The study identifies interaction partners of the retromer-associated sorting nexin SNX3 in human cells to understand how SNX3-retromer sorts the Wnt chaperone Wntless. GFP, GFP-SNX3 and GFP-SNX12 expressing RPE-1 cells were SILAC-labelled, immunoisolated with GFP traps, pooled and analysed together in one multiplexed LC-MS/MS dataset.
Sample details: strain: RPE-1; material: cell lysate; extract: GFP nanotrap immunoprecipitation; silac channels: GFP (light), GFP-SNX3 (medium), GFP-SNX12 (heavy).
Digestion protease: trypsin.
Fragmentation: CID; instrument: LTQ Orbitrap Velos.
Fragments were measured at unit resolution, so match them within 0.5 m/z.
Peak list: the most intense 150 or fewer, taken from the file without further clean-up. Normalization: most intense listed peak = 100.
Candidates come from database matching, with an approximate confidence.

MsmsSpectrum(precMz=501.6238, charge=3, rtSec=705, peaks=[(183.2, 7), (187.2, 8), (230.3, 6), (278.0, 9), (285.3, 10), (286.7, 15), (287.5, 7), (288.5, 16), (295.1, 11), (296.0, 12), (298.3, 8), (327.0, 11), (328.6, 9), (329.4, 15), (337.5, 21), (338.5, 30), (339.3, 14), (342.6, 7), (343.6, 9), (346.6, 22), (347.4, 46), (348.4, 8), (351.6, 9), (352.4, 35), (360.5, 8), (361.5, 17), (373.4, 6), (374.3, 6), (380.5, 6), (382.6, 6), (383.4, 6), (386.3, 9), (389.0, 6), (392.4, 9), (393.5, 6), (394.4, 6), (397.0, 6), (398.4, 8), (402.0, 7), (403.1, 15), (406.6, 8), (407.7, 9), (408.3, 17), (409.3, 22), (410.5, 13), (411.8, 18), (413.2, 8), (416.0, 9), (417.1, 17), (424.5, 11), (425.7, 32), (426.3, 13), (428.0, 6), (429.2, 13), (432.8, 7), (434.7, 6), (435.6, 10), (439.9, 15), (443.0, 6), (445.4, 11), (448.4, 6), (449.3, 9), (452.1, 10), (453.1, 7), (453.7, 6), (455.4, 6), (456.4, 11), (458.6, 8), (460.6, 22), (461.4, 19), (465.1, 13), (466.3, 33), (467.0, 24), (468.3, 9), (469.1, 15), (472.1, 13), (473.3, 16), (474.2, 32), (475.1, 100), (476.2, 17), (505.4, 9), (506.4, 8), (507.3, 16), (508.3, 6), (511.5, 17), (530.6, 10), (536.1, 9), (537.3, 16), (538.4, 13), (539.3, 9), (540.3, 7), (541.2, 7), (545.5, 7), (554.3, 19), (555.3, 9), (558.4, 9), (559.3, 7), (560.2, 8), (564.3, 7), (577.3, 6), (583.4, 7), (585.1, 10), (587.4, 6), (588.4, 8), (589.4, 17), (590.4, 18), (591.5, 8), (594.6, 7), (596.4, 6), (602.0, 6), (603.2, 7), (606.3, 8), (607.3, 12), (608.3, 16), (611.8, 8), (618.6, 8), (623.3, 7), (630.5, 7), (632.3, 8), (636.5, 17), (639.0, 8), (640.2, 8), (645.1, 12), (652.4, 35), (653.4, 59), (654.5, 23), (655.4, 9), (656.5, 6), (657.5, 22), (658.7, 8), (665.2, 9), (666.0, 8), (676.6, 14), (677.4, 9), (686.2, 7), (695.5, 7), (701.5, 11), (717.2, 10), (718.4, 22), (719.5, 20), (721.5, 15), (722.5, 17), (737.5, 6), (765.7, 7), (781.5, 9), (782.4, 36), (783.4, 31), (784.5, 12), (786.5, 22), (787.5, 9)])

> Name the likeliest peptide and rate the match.
R(+6)K(+4)PDTIEVQQM(ox)K(+4)
Probability: 0.99
Could also be: none

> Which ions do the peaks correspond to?
b2 = 295.1, y2 = 298.3, b6-H2O 2+ = 352.4, b6 2+ = 361.5, b3 = 392.4, b7 2+ = 425.7, y3 = 426.3, b8-H2O 2+ = 466.3, b8 2+ = 475.1, b4 = 507.3, b4 iso1 = 508.3, y4 = 554.3, b5 = 608.3, y5 = 653.4, y5 iso1 = 654.5, b6 = 721.5, y6 = 782.4

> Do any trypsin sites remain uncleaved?
No missed cleavages.

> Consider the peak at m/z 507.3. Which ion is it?
The peak at m/z 507.3 is assigned to b4, which represents the first 4 residues (RKPD), charge 1+.